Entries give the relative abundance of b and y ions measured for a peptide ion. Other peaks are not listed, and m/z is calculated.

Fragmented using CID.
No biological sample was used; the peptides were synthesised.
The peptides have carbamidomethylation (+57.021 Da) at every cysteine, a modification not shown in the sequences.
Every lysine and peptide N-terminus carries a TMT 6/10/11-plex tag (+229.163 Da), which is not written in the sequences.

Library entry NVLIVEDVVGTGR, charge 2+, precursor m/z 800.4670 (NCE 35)
- 588.346(1000) (y6)
- 1012.588(750) (b7)
- 556.366(530) (b3)
- 669.450(480) (b4)
- 1157.652(410) (y11)
- 443.282(400) (b2)
- 931.484(400) (y9)
- 344.213(350) (b1)
- 1044.568(330) (y10)
- 768.518(260) (b5)
- 703.373(220) (y7)
- 897.561(180) (b6)
- 832.416(150) (y8)
- 1256.721(140) (y12)
- 1111.656(130) (b8)
- 1210.724(120) (b9)
- 489.278(70) (y5)
- 390.210(50) (y4)
- 416.712(30) (y8^2+)
- 1267.746(30) (b10)
- 1425.815(20) (b12)
- 333.188(10) (y3)
- 1368.794(10) (b11)

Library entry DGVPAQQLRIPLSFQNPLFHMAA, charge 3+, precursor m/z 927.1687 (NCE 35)
- 1176.157(1000) (b19^2+)
- 997.555(987) (b16^2+)
- 1102.623(620) (b18^2+)
- 940.533(203) (b15^2+)
- 654.385(190) (b10^2+)
- 598.340(127) (b4)
- 759.454(127) (b12^2+)
- 786.397(127) (y7)
- 876.504(127) (b14^2+)
- 429.191(101) (y4)
- 501.287(101) (b3)
- 1046.081(101) (b17^2+)
- 1140.109(101) (y20^2+)
- 345.197(63) (b1)
- 802.970(51) (b13^2+)
- 900.440(51) (y8)
- 1472.735(51) (y13)
- 576.260(38) (y5)
- 797.435(38) (b6)
- 1244.687(38) (b20^2+)
- 1262.599(38) (y11)
- 402.219(25) (b2)
- 669.377(25) (b5)
- 702.912(25) (b11^2+)
- 1218.154(25) (y22^2+)
- 1307.763(25) (b10)
- 688.345(13) (y12^2+)
- 736.871(13) (y13^2+)
- 871.464(13) (y15^2+)
- 1091.583(13) (y19^2+)
- 1194.679(13) (b9)